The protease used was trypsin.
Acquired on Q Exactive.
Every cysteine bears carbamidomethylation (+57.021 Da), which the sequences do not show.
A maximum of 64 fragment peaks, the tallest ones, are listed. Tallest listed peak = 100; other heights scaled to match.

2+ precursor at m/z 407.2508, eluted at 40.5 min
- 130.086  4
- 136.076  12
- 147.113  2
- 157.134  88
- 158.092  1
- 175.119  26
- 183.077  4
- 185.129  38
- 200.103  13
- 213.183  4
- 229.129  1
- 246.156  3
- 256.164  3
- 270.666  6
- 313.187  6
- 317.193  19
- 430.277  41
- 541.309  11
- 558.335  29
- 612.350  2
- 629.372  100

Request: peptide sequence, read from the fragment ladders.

At charge 2+, a precursor m/z of 407.2508 gives a neutral mass of 812.487 Da.

y series, read from the C-terminus, starting from water plus a proton (19.018):
y1 175.119: +156.101 = R
y2 246.156: +71.037 = A
y3 317.193: +71.037 = A
y4 430.277: +113.084 = L/I
y5 558.335: +128.058 = Q
y6 629.372: +71.037 = A
Delta (MH+ - last y): 184.12 = a gap that could be A + L/I

b series (read from the N-terminus; start 1.007, a proton):
b2 185.129: +184.122 = a gap that could be A + L/I
b3 256.164: +71.035 = A

Combined: <184.122>AQLAAR. These steps give only the mass of each gap. L = Leu or Ile.

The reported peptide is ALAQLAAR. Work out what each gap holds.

AL weighs 184.121, for the gap of 184.122.
Whole peptide: calculated 812.487 Da, measured 812.487.

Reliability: confident
Assignments: y6 at 629.372; a2 at 157.134; y4 at 430.277; b2 at 185.129; y5 at 558.335; y1 at 175.119; y3 at 317.193; AQ internal at 200.103; y5-NH3 at 541.309; LAQ internal at 313.187; y2 at 246.156; b3 at 256.164; y6-NH3 at 612.350; y1-NH3 at 158.092; y2-NH3 at 229.129